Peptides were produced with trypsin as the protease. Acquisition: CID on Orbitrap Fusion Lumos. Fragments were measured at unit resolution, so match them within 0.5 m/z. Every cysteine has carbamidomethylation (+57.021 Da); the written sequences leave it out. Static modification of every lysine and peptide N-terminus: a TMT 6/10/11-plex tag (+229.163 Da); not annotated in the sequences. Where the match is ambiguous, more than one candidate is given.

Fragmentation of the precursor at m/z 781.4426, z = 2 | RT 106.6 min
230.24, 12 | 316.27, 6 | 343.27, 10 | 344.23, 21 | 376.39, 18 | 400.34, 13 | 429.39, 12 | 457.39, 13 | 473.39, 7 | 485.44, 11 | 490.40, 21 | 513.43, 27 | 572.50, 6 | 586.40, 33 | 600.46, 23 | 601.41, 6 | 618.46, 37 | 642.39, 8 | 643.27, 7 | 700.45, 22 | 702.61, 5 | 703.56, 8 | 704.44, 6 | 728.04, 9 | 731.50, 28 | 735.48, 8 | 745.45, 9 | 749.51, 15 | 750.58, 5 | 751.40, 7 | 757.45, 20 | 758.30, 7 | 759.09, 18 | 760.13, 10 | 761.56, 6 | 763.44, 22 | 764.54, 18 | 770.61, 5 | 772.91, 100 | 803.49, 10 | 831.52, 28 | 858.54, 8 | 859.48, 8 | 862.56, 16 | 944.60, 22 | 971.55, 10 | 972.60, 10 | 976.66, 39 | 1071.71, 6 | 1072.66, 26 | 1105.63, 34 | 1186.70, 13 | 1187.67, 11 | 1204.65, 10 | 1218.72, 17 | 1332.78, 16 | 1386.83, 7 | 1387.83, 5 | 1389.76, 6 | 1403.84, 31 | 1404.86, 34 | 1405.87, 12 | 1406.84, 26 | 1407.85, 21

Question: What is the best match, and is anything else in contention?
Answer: NIENMLQNK
Assignment confidence: confident, 99%

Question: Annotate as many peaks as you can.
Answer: y1 376.39 | y2 490.40 | y3 618.46 | y4 731.50 | y5 862.56 | y6 976.66 | y7 1105.63 | y8 1218.72 | b1 344.23 | b2 457.39 | b3 586.40 | b4 700.45 | b5 831.52 | b6 944.60 | b7 1072.66 | b8 1186.70 | y2-NH3 473.39 | y3-H2O 600.46 | a1 316.27 | a2 429.39 | a5 803.49 | parent-H2O^2 772.91 | b8 M+1 1187.67

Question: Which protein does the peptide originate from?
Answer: Transcription initiation factor TFIID subunit 1-like (TAF1L, Q8IZX4), residues 1122 to 1130; it is shared, with other genes numbering 1.

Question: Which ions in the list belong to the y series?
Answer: y1, y2, y3, y4, y5, y6, y7 and y8.

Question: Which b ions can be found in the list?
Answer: b1, b2, b3, b4, b5, b6, b7 and b8.